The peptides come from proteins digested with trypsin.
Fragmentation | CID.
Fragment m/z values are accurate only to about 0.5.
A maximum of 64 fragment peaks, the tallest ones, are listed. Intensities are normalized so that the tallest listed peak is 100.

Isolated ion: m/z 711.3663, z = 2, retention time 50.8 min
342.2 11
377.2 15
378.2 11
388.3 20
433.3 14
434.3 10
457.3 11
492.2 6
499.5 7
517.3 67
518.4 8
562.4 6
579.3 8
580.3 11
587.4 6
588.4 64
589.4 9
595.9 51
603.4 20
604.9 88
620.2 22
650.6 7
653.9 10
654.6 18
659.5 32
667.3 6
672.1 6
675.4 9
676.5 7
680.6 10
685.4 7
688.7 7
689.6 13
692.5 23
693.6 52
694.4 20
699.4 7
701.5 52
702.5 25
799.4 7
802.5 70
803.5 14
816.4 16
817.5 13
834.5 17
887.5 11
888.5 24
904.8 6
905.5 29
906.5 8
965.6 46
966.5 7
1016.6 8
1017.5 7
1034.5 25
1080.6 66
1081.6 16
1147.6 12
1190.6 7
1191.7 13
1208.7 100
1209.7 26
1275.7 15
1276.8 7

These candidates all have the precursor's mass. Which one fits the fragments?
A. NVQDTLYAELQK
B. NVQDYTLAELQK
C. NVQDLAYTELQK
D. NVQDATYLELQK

Final answer: B, NVQDYTLAELQK. How many b and y ions does each candidate match? 15 for A, 18 for B, 13 for C and 13 for D.

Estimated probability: 99%
Identified fragments: y3 (388.3) | y4 (517.3) | y5 (588.4) | y6 (701.5) | y7 (802.5) | y8 (965.6) | y9 (1080.6) | y10 (1208.7) | y10^2+ (604.9) | y11^2+ (654.6) | b3 (342.2) | b4 (457.3) | b5 (620.2) | b7 (834.5) | b8 (905.5) | b9 (1034.5) | b10 (1147.6) | b11 (1275.7) | y10-H2O (1190.6) | y10-H2O^2+ (595.9) | b5-NH3 (603.4) | b7-H2O (816.4) | b8-H2O (887.5) | b8-NH3 (888.5) | b9-H2O (1016.6) | y4 13C (518.4) | y5 13C (589.4) | y7 13C (803.5) | b8 13C (906.5) | y8 13C (966.5) | y9 13C (1081.6) | y10 13C (1209.7) | b11 13C (1276.8)